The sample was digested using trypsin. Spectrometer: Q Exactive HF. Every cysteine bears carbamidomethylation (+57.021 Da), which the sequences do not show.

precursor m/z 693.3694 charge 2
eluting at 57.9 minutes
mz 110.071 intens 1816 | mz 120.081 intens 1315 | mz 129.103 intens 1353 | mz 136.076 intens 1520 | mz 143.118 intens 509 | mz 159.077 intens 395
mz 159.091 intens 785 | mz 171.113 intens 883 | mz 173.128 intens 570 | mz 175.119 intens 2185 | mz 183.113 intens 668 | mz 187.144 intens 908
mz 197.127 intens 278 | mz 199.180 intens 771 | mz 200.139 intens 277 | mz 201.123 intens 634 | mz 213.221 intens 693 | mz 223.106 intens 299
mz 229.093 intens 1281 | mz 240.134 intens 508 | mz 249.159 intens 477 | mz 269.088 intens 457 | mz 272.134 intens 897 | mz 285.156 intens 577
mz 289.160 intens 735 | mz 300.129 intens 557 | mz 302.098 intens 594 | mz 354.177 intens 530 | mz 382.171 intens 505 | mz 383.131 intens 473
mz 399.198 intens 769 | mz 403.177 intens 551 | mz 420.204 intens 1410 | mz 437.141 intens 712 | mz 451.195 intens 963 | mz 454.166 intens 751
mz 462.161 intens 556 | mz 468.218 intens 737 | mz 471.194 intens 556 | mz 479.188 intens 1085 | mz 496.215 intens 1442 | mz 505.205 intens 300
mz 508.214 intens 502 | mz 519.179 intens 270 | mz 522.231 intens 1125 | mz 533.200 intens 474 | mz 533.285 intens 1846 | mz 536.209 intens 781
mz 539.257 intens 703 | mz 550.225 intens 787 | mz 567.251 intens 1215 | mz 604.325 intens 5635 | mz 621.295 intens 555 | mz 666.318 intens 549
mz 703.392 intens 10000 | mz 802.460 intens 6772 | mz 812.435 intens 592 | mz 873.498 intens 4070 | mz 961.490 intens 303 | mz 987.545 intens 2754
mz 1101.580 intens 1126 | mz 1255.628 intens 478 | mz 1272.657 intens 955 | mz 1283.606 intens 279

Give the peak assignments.
- 175.119: y1
- 289.160: y2
- 420.204: y3
- 533.285: y4
- 604.325: y5
- 703.392: y6
- 802.460: y7
- 873.498: y8
- 987.545: y9
- 1101.580: y10
- 1272.657: y12
- 171.113: b2
- 285.156: b3
- 399.198: b4
- 272.134: y2-NH3
- 403.177: y3-NH3
- 1255.628: y12-NH3
- 382.171: b4-NH3
- 496.215: b5-NH3
- 567.251: b6-NH3
- 666.318: b7-NH3
- 143.118: a2
- 229.093: NN internal
- 300.129: NNA internal

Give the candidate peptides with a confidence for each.
IGNNNAVVALMNR, secure, 99%

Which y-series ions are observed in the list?
y1, y2, y3, y4, y5, y6, y7, y8, y9, y10 and y12.